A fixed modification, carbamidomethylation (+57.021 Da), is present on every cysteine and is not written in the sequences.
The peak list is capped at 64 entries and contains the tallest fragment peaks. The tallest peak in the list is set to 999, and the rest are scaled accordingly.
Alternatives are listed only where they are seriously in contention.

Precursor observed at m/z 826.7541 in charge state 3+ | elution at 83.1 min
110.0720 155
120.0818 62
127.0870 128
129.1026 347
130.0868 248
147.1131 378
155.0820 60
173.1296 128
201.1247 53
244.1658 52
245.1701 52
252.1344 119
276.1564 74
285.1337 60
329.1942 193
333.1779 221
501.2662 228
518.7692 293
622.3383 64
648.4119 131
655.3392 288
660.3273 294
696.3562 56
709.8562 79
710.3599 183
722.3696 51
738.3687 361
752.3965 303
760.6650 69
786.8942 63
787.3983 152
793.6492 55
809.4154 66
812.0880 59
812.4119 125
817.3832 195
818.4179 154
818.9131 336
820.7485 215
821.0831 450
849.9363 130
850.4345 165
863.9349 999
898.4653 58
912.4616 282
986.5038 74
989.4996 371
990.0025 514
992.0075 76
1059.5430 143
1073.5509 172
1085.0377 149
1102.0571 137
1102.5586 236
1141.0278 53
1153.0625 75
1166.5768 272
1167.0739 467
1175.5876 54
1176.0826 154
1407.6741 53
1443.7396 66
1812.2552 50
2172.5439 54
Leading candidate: GPRGETGPAGRPGEVGPPGPPGPAGEK
Reliability: almost certain, 99%
Also possible: none
PTMs: none | Matched intensity: 68% | Cleavages seen: 13 of 26 | Protein match: Collagen alpha-1(I) chain (COL1A1, P02452) | Taxon: Homo sapiens | Residues whose order the peaks leave open: G1-P2, R3-R11, P12-E14, P21-G22, P23-A24
Peaks accounted for: 127.0870 [a2], 129.1026 [y1-H2O], 130.0868 [y1-NH3], 147.1131 [y1], 155.0820 [b2], 252.1344 [GPP internal], 276.1564 [y2], 333.1779 [y3], 501.2662 [y5], 518.7692 [b11 2+], 655.3392 [y7], 660.3273 [b14 2+], 709.8562 [b15 2+], 738.3687 [b16 2+], 752.3965 [y8], 786.8942 [b17 2+], 809.4154 [y9], 820.7485 [precursor-H2O 3+], 821.0831 [precursor-NH3 3+], 863.9349 [b19 2+], 912.4616 [b20 2+], 986.5038 [y11-NH3], 989.4996 [b22 2+], 990.0025 [b22 2+ 13C], 1073.5509 [b24 2+], 1102.0571 [b25 2+], 1102.5586 [b25 2+ 13C], 1166.5768 [b26 2+], 1167.0739 [b26 2+ 13C]

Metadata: In terms of species, the sample is from Homo sapiens. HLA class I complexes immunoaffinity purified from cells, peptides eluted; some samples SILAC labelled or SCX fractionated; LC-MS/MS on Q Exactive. Conditions of this sample: material: cells; extract: HLA class I bound peptides (immunoprecipitation); fraction: SCX fraction 2. Fragmentation type: HCD.